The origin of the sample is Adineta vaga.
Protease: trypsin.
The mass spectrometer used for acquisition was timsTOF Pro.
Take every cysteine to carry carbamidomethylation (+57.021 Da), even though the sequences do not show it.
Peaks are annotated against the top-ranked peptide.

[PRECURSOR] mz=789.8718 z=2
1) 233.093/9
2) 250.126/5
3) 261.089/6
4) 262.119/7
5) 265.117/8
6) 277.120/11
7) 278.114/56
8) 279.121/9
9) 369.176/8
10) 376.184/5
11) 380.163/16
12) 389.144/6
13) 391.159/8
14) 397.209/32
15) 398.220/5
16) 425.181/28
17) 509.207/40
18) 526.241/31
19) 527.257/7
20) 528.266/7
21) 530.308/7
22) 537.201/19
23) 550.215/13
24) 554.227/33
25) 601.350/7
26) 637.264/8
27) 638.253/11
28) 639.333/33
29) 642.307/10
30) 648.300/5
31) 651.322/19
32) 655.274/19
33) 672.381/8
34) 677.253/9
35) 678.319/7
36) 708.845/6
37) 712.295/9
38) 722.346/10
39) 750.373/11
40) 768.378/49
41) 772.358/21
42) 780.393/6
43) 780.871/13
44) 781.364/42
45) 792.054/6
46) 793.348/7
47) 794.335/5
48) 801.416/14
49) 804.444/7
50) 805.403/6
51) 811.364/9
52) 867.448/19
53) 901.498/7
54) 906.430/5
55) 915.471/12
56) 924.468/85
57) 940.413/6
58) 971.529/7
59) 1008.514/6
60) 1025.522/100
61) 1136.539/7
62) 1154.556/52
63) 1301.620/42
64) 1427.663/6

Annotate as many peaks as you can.
* 261.089 = b2-NH3
* 262.119 = int(NF)
* 277.120 = int(FE)
* 278.114 = b2
* 376.184 = y6-NH3²⁺
* 391.159 = int(NFE)
* 397.209 = y3
* 425.181 = b3
* 537.201 = b4-NH3
* 554.227 = b4
* 637.264 = b5-H2O
* 638.253 = b5-NH3
* 639.333 = y5
* 642.307 = y11-H2O²⁺
* 651.322 = y11²⁺
* 655.274 = b5
* 712.295 = b6
* 750.373 = y6-H2O
* 768.378 = y6
* 780.871 = precursor-H2O²⁺
* 781.364 = precursor-NH3²⁺
* 793.348 = b7-H2O
* 794.335 = b7-NH3
* 811.364 = b7
* 867.448 = y7
* 924.468 = y8
* 940.413 = b8
* 1025.522 = y9
* 1136.539 = y10-H2O
* 1154.556 = y10
* 1301.620 = y11

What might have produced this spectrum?
YNFETGVELESYK (0.99)